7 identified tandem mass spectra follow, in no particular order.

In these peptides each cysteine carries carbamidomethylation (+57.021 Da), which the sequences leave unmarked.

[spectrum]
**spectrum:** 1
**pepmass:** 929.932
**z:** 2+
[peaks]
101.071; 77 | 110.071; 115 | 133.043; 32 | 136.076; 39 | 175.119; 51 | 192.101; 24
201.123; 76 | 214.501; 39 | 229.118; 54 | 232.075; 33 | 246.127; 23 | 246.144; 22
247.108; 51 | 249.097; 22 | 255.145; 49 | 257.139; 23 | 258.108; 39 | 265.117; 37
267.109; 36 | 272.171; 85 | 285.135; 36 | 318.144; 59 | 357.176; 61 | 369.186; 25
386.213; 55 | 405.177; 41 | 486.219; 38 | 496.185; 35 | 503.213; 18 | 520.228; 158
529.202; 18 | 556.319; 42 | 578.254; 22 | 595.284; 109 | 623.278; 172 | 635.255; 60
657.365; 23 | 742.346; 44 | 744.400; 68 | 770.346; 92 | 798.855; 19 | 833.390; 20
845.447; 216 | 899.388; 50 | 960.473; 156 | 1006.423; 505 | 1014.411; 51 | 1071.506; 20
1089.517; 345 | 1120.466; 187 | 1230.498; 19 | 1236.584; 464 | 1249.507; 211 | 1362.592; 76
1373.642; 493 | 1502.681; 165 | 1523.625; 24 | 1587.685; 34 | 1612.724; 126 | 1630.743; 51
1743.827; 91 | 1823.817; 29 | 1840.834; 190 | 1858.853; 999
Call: DLQEHFEDTSTGINPR
Match probability: 99%
Mods: none; Monoisotopic mass: 1857.8493 Da; Bonds covered: 14 of 15
Peak assignments: 1858.85 [p], 1373.64 [y12], 1236.58 [y11], 1089.52 [y10], 845.45 [y8], 623.28 [b5], 1502.68 [y13], 960.47 [y9], 1612.72 [y14-18], 110.07 [H immonium], 595.28 [a5], 770.35 [b6], 1743.83 [y15], 272.17 [y2], 101.07 [Q immonium], 201.12 [a2], 744.40 [y7], 357.18 [b3], 386.21 [y3], 229.12 [b2], 175.12 [y1], 1014.41 [b8], 1630.74 [y14], 899.39 [b7], 255.15 [y2-17], 742.35 [a6], 556.32 [y5], 258.11 [QE internal], 486.22 [b4], 267.11 [EH internal], 285.14 [HF internal], 1587.69 [b14], 369.19 [y3-17], 657.37 [y6], 257.14 [HF-28 internal], 249.10 [EH-18 internal], 1071.51 [y10-18], 529.20 [HFED internal]

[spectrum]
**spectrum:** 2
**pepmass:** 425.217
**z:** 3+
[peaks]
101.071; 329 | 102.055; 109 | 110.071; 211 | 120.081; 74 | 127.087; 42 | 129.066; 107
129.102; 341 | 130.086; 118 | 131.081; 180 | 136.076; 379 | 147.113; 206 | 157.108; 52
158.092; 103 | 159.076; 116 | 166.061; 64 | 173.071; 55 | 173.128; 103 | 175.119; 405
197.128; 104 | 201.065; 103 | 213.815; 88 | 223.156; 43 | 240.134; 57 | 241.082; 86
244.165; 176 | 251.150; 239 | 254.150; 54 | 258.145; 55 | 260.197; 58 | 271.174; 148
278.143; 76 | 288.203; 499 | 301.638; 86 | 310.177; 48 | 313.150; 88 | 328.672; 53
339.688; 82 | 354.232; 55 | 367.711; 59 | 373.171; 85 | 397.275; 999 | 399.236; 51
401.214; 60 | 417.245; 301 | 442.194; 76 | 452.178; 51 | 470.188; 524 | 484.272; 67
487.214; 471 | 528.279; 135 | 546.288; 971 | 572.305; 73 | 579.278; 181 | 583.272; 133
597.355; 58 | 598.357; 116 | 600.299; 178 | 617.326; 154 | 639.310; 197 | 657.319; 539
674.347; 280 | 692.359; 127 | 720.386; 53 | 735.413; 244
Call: KEDNLQEELR
Match probability: 99%
Mods: none; Monoisotopic mass: 1272.6310 Da; Bonds covered: 8 of 9
Peak assignments: 546.29 [y4], 657.32 [y5-17], 470.19 [b4-17], 288.20 [y2], 487.21 [b4], 175.12 [y1], 101.07 [Q immonium], 417.25 [y3], 674.35 [y5], 600.30 [b5], 271.17 [y2-17], 528.28 [y4-18], 583.27 [b5-17], 102.06 [E immonium], 158.09 [y1-17], 373.17 [b3], 572.31 [a5], 240.13 [b2-18], 258.15 [b2], 328.67 [y5-18^2+], 157.11 [y1-18], 399.24 [y3-18]

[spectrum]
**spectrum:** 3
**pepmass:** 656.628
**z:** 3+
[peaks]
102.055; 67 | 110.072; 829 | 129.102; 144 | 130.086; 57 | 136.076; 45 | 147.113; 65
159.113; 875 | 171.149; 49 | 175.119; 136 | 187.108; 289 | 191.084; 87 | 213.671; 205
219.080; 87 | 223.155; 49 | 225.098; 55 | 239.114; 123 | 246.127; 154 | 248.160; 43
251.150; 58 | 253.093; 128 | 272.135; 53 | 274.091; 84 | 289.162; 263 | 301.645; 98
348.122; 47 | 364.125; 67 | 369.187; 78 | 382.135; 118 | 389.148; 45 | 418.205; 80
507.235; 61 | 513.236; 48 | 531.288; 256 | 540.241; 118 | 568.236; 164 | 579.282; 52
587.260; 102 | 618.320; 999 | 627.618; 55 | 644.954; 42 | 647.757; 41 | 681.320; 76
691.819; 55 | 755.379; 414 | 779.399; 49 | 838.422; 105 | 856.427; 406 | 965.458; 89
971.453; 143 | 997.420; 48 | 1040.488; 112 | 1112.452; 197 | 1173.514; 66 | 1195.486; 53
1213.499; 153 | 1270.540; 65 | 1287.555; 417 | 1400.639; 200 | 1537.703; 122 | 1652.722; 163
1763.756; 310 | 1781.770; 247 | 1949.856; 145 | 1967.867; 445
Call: SVEDHLNSDDTHSLENR
Match probability: 99%
Mods: none; Monoisotopic mass: 1966.8617 Da; Bonds covered: 15 of 16
Peak assignments: 618.32 [y5], 159.11 [a2], 110.07 [H immonium], 1967.87 [p], 1287.56 [y11], 755.38 [y6], 856.43 [y7], 1763.76 [y15-18], 187.11 [b2], 289.16 [y2], 531.29 [y4], 1781.77 [y15], 1400.64 [y12], 1112.45 [b10], 568.24 [b5], 1652.72 [y14], 1213.50 [b11], 971.45 [y8], 175.12 [y1], 253.09 [DH internal], 239.11 [TH internal], 1537.70 [y13], 540.24 [a5], 382.14 [EDH internal], 838.42 [y7-18], 587.26 [y10^2+], 418.21 [y3], 369.19 [y6-18^2+], 681.32 [b6], 102.06 [E immonium], 364.13 [EDH-18 internal], 1173.51 [y10], 1270.54 [y11-17], 251.15 [HL internal], 627.62 [y16^3+], 225.10 [HS internal], 691.82 [y12-18^2+], 272.14 [y2-17], 1195.49 [b11-18], 223.16 [HL-28 internal], 997.42 [b9]

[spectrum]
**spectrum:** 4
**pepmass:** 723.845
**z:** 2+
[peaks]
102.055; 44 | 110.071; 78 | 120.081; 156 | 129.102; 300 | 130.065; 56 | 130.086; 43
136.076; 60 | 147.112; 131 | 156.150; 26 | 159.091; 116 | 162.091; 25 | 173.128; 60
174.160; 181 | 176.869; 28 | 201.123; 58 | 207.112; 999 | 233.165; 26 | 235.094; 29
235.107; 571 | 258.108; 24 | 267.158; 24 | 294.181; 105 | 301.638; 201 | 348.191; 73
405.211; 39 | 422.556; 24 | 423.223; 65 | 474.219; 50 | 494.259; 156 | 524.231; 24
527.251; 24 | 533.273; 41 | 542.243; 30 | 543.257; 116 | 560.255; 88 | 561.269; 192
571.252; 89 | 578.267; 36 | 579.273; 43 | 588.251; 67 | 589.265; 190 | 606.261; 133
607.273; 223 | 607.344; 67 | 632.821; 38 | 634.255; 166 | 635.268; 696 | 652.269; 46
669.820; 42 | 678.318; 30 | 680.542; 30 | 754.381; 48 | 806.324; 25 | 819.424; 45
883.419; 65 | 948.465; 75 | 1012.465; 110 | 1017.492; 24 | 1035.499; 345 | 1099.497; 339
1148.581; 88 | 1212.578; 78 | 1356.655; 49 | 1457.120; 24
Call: SFLSEEM[Oxidation]IAEFK
Match probability: 99%
Mods: oxidation on M7; Monoisotopic mass: 1445.6748 Da; Bonds covered: 10 of 11
Peak assignments: 207.11 [a2], 235.11 [b2], 1035.50 [y9-64], 1099.50 [y9], 129.10 [y1-18], 494.26 [y4], 120.08 [F immonium], 147.11 [y1], 1012.47 [y8], 294.18 [y2], 1148.58 [y10-64], 1212.58 [y10], 948.47 [y8-64], 348.19 [b3], 607.34 [y5], 423.22 [y3], 883.42 [y7], 173.13 [LS-28 internal], 201.12 [LS internal], 754.38 [y6], 819.42 [y7-64], 102.06 [E immonium], 130.09 [y1-17], 405.21 [y3-18]

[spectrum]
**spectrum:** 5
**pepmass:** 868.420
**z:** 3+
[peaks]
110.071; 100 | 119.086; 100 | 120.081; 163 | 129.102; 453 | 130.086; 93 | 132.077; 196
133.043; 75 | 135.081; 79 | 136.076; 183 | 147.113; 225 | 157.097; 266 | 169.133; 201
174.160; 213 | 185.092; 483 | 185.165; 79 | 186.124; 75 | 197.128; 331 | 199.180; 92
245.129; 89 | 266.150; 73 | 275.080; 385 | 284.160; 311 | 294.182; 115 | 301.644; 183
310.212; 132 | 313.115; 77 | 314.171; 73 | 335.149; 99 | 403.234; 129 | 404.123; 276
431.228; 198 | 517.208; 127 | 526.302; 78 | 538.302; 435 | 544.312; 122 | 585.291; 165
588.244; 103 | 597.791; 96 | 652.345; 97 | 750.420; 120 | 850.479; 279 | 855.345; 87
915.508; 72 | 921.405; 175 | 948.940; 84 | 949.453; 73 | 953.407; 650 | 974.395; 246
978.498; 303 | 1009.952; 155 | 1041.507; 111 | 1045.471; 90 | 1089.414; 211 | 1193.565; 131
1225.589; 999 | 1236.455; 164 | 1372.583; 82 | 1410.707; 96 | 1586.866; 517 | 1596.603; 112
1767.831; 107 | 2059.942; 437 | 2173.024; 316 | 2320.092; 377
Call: SPVFLYEDQNGKPSPENYPFFK
Match probability: 99%
Mods: none; Monoisotopic mass: 2602.2380 Da; Bonds covered: 12 of 21
Peak assignments: 1225.59 [y10], 185.09 [b2], 129.10 [y1-18], 2059.94 [y17], 538.30 [y4], 2320.09 [y19], 197.13 [PV internal], 2173.02 [y18], 284.16 [b3], 157.10 [a2], 147.11 [y1], 169.13 [PV-28 internal], 431.23 [b4], 136.08 [Y immonium], 120.08 [F immonium], 403.23 [a4], 544.31 [b5], 294.18 [y2], 1041.51 [y8], 1767.83 [y15], 1410.71 [y12], 130.09 [y1-17], 245.13 [PF internal], 948.94 [y16^2+], 526.30 [b5-18], 186.12 [GK internal], 266.15 [b3-18]

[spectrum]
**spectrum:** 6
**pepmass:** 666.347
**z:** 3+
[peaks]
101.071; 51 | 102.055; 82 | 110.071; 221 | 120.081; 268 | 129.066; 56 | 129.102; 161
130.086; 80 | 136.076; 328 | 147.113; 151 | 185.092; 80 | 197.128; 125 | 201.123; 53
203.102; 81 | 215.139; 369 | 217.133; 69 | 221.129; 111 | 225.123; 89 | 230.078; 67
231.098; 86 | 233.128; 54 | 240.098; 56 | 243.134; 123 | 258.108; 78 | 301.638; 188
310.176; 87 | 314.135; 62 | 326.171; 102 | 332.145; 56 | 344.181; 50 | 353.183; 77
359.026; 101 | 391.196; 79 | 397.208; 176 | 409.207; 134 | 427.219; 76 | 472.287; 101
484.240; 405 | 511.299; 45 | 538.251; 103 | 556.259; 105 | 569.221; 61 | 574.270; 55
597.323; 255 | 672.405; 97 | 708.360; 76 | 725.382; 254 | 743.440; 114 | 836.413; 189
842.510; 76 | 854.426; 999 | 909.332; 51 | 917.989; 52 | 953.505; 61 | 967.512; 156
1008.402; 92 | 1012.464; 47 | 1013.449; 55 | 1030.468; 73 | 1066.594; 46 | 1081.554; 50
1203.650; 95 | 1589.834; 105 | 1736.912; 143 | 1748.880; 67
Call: YPFSWLHLEAIEGHVAK
Match probability: 90%
Mods: none; Monoisotopic mass: 1996.0207 Da; Bonds covered: 7 of 16; Organism: Xenopus laevis
Peak assignments: 136.08 [Y immonium], 120.08 [F immonium], 110.07 [H immonium], 129.10 [y1-18], 147.11 [y1], 1736.91 [y15], 1589.83 [y14], 1203.65 [y11], 102.06 [E immonium], 130.09 [y1-17], 953.51 [y9], 233.13 [a2], 201.12 [y2-17], 1066.59 [y10], 511.30 [y5]

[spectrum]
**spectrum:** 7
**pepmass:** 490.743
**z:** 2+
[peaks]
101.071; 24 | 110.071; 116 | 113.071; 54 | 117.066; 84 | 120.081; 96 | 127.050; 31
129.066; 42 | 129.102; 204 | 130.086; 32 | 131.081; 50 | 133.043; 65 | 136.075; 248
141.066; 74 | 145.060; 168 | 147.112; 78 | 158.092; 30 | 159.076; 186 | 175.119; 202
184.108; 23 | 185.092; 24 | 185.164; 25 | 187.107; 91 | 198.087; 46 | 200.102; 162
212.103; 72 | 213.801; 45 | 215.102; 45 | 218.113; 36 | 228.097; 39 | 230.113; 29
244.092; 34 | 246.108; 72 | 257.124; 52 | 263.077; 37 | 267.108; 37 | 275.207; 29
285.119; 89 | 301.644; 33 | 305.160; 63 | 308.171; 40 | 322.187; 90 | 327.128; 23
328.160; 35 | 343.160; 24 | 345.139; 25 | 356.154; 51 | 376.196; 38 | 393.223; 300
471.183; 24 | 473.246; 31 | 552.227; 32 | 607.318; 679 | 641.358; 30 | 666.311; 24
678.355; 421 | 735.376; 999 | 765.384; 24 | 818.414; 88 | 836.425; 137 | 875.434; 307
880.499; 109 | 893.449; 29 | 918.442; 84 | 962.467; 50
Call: SGTGADVAFR
Match probability: 99%
Mods: none; Monoisotopic mass: 979.4723 Da; Bonds covered: 8 of 9
Peak assignments: 735.38 [y7], 607.32 [y5], 678.36 [y6], 875.43 [y9-18], 393.22 [y3], 175.12 [y1], 159.08 [GT internal], 145.06 [b2], 836.43 [y8], 120.08 [F immonium], 187.11 [DV-28 internal], 322.19 [y2], 285.12 [b4-18], 818.41 [y8-18], 117.07 [a2], 141.07 [GT-18 internal], 246.11 [b3], 212.10 [TGA-18 internal], 305.16 [y2-17], 356.15 [b5-18], 131.08 [GT-28 internal], 215.10 [DV internal], 129.07 [GA internal], 228.10 [b3-18], 376.20 [y3-17], 218.11 [a3], 244.09 [GAD internal], 127.05 [b2-18], 158.09 [y1-17], 893.45 [y9], 230.11 [TGA internal], 345.14 [TGAD internal], 471.18 [b6-18], 343.16 [GADV internal], 101.07 [GA-28 internal]

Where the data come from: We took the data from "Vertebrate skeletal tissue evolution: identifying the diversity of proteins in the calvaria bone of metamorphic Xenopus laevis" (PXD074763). The sample was obtained from Xenopus laevis. The protease here was trypsin. Instrument | Q Exactive HF-X. Fragment peaks have been charge-reduced to 1+ wherever their charge could be determined.